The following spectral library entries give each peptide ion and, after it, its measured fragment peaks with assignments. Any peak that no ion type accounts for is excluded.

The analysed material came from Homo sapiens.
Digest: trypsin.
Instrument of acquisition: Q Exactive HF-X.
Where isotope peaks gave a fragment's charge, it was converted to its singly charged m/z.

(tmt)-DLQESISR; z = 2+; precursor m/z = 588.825
```text
- 101.071[4] = immonium Q
- 102.055[8] = immonium E
- 112.087[8] = immonium R-NH3
- 158.093[11] = y1-NH3+
- 175.119[45] = y1+
- 230.171[100] = tag ion
- 245.125[8] = y2-NH3+
- 262.152[4] = y2+
- 317.204[3] = a1+
- 345.198[15] = b1+
- 430.286[3] = a2+
- 458.282[8] = b2+
- 462.268[8] = y4+
- 586.341[10] = b3+
- 715.383[11] = b4+
- 784.408[3] = b5-H2O+
- 802.415[16] = b5+
- 832.454[13] = y7+
- 1176.638[71] = prec+
```
ID confidence: 0.99

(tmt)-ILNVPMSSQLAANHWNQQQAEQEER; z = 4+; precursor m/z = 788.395
```text
- 101.071[10] = immonium Q
- 110.071[18] = immonium H
- 159.092[5] = immonium W
- 175.119[18] = y1+
- 201.106[14] = internal PM-CO
- 216.098[7] = internal SQ
- 229.101[11] = internal PM
- 230.171[45] = tag ion
- 252.110[5] = internal NH
- 298.123[8] = internal PMS-H2O
- 303.131[4] = internal SSQ
- 304.163[13] = y2+
- 315.260[16] = a1+
- 316.133[11] = internal PMS
- 323.146[7] = internal ANH
- 343.255[31] = b1+
- 394.185[5] = internal AANH
- 433.205[4] = y3+
- 456.339[19] = b2+
- 531.225[4] = internal PMSSQ
- 542.388[11] = a3+
- 561.264[9] = y4+
- 570.383[100] = b3+
- 641.457[19] = a4+
- 669.452[86] = b4+
- 690.307[8] = y5+
- 761.345[15] = y6+
- 766.504[10] = b5+
- 889.404[9] = y7+
- 897.545[8] = b6+
- 984.578[4] = b7+
- 1017.463[7] = y8+
- 1145.522[6] = y9+
- 1242.539[5] = y10-NH3+
- 1259.563[16] = y10+
- 1428.618[4] = y11-NH3+
- 1445.644[12] = y11+
- 1582.705[8] = y12+
- 1696.745[4] = y13+
- 1821.798[4] = y15-NH3+
- 1838.822[5] = y15+
```
ID confidence: 0.99

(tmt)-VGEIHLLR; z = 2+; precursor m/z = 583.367
```text
- 102.055[13] = immonium E
- 110.072[51] = immonium H
- 158.093[6] = y1-NH3+
- 175.120[32] = y1+
- 230.171[100] = tag ion
- 288.204[4] = y2+
- 301.245[6] = a1+
- 329.240[4] = b1+
- 386.262[7] = b2+
- 487.309[7] = a3+
- 515.305[14] = b3+
- 600.394[3] = a4+
- 628.389[21] = b4+
- 651.429[6] = y5+
- 737.453[5] = a5+
- 765.448[27] = b5+
- 837.498[6] = y7+
- 878.533[5] = b6+
```
ID confidence: 0.99